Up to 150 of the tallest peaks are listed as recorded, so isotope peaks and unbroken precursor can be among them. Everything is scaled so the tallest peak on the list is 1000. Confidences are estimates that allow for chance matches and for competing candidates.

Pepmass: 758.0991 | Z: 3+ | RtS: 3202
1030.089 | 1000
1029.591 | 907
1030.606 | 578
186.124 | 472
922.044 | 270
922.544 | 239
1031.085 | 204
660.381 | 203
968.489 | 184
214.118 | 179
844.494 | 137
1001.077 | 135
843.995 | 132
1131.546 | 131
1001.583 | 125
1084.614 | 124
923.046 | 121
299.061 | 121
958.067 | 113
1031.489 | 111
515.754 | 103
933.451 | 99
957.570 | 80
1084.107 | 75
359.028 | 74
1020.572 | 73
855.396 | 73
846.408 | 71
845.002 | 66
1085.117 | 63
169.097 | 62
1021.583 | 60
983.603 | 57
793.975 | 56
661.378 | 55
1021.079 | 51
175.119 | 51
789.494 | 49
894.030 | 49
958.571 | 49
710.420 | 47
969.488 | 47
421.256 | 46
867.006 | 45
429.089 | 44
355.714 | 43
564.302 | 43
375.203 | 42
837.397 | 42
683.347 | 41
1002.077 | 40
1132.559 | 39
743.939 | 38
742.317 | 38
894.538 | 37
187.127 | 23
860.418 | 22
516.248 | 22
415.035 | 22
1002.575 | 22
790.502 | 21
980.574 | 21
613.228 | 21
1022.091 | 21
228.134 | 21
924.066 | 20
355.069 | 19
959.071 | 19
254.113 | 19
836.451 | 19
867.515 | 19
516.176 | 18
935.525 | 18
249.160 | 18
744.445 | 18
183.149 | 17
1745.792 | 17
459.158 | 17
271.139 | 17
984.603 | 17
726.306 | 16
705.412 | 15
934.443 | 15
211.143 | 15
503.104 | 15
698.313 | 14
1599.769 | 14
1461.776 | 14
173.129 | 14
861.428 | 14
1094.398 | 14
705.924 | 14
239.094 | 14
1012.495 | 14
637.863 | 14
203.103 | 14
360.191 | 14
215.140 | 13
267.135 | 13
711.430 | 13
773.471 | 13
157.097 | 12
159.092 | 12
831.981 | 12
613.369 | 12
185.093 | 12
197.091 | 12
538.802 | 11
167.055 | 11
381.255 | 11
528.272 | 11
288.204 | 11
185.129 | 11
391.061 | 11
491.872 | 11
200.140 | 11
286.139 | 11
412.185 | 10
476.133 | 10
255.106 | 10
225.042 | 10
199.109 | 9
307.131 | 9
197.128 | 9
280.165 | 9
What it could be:
#1 NVGSAGVTVVIVRDDLLGFALR at M+1 (90%)
PTMs: none; Molecular formula: C101H171N29O30; Monoisotopic mass: 2270.2747 Da; Explained intensity: 55%; Bonds covered: 10 of 21; Protein match: Phosphoserine aminotransferase (PSAT1, Q9Y617); Taxon: Homo sapiens; Residues the ladder does not order: N1-V2, G6-V7, T8-V9, V10-I11, V12-D15, L16-A20
Peak labels: 175.119 -> y1; 288.204 -> y2; 789.494 -> y7; 637.863 -> y11++; 743.939 -> y13++; 843.995 -> y15++; 922.044 -> y17++; 957.570 -> y18++; 1001.077 -> y19++; 1029.591 -> y20++; 214.118 -> b2; 271.139 -> b3; 1020.572 -> y20-H2O++; 197.091 -> b2-NH3; 254.113 -> b3-NH3; 412.185 -> b5-NH3; 186.124 -> a2; 157.097 -> internal-VG; 185.129 -> internal-AL; 228.134 -> internal-AGV; 187.127 -> a2 iso1; 744.445 -> y13++ iso1; 790.502 -> y7 iso1; 844.494 -> y15++ iso1; 845.002 -> y15++ iso2; 922.544 -> y17++ iso1; 923.046 -> y17++ iso2; 958.067 -> y18++ iso1; 958.571 -> y18++ iso2; 959.071 -> y18++ iso3; 1001.583 -> y19++ iso1; 1002.077 -> y19++ iso2; 1002.575 -> y19++ iso3; 1021.079 -> y20-H2O++ iso1; 1021.583 -> y20-H2O++ iso2; 1022.091 -> y20-H2O++ iso3; 1030.089 -> y20++ iso1

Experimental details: Organism(s): Homo sapiens. Experimental condition: run type: fraction series; strain: Hep3B; material: cells; health: hepatocellular carcinoma; method: Q Exactive, data-dependent LC-MS/MS; fraction: fraction 18. For these spectra the fragmentation method was HCD.